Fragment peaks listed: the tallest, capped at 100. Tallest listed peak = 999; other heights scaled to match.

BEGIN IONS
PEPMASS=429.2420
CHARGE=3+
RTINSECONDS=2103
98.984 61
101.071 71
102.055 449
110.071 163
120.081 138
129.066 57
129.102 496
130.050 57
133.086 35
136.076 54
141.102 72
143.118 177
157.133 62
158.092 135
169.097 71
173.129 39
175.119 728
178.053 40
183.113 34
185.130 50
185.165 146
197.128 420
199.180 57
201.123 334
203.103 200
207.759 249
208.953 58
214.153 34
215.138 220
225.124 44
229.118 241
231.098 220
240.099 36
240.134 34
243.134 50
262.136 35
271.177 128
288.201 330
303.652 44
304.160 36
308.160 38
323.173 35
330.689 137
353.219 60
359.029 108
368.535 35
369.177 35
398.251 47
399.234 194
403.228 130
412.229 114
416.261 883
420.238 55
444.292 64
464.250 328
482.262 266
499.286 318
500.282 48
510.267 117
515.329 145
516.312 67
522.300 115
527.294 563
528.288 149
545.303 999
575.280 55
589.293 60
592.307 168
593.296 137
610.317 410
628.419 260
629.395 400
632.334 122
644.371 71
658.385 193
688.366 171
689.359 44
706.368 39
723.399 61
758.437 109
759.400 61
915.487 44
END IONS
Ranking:
1) ELKEQLEQLR - confident, 99%
PTMs: none; Mass error: +0.3 ppm; Share of listed intensity explained: 47%; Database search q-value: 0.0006; Precursor neutral mass: 1284.704 Da
Annotated peaks: 175.12 = y1+, 288.20 = y2+, 416.26 = y3+, 545.30 = y4+, 658.39 = y5+, 915.49 = y7+, 522.30 = y8++, 243.13 = b2+, 158.09 = y1-NH3+, 271.18 = y2-NH3+, 398.25 = y3-H2O+, 399.23 = y3-NH3+, 527.29 = y4-H2O+, 225.12 = b2-H2O+, 353.22 = b3-H2O+, 482.26 = b4-H2O+, 610.32 = b5-H2O+, 723.40 = b6-H2O+, 102.06 = a1+, 215.14 = a2+, 499.29 = internal LKEQ, 101.07 = immonium Q
Probably mixed in: VELIVER [z=2] - 229.12 = b2+, 304.16 = y2+, 403.23 = y3+, 516.31 = y4+, 629.40 = y5+, 758.44 = y6+

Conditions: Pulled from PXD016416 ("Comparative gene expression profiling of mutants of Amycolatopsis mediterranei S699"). Source species: Amycolatopsis mediterranei S699. Recorded for this sample: material: cells. Peptides were produced with trypsin as the protease. The spectra were recorded on Q Exactive.